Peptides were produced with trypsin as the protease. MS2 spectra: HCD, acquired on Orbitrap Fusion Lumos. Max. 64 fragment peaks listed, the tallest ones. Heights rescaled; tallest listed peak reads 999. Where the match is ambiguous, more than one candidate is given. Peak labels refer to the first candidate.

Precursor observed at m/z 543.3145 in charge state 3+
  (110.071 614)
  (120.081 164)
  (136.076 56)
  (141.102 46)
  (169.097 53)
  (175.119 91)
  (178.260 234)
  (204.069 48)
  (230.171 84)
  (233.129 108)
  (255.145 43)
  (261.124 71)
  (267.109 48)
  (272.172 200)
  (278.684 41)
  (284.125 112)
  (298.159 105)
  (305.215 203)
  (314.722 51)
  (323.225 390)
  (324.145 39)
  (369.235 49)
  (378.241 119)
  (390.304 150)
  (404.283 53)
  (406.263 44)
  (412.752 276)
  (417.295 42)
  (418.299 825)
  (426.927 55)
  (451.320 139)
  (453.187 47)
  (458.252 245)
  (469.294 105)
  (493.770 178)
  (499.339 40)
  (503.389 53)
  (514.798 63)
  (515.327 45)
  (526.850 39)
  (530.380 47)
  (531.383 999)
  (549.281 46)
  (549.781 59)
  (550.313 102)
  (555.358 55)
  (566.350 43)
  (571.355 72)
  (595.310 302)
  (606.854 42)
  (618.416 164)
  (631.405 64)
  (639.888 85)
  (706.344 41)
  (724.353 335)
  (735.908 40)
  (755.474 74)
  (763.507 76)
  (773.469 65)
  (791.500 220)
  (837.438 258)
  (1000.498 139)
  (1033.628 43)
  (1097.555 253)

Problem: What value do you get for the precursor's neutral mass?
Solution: Taking the proton mass 1.00728 off the m/z and then multiplying by 3 gives 1626.922 Da.

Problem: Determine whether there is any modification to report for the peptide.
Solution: Reportable modification: yes; a TMTpro tag on the N-terminus.

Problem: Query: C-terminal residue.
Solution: It is arginine (R).

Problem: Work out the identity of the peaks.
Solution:
- y1 +R, 175.119
- y2 +P, 272.172
- y3 +W, 458.252
- y4 +H, 595.310
- y4^2, 298.159
- y5 +E, 724.353
- y6 +I, 837.438
- y7 +Y, 1000.498
- y8 +P, 1097.555
- y8^2, 549.281
- b1 +[+304.2071]-L, 418.299
- b2 +I, 531.383
- b4 +PY, 791.500
- b6 +IE, 1033.628
- y2-NH3, 255.145
- y5-H2O, 706.344
- a1, 390.304
- a2, 503.389
- a4, 763.507
- PY-CO internal, 233.129
- PY internal, 261.124
- EH internal, 267.109
- HW internal, 324.145
- EHW internal, 453.187
- immonium H, 110.071
- immonium Y, 136.076
- whole tag, 305.215
- y8^2+i, 549.781

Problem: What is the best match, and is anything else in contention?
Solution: [+304.2071]-LIPYIEHWPR - confident, 99%

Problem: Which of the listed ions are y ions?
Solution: y1, y2, y3, y4, y5, y6, y7 and y8.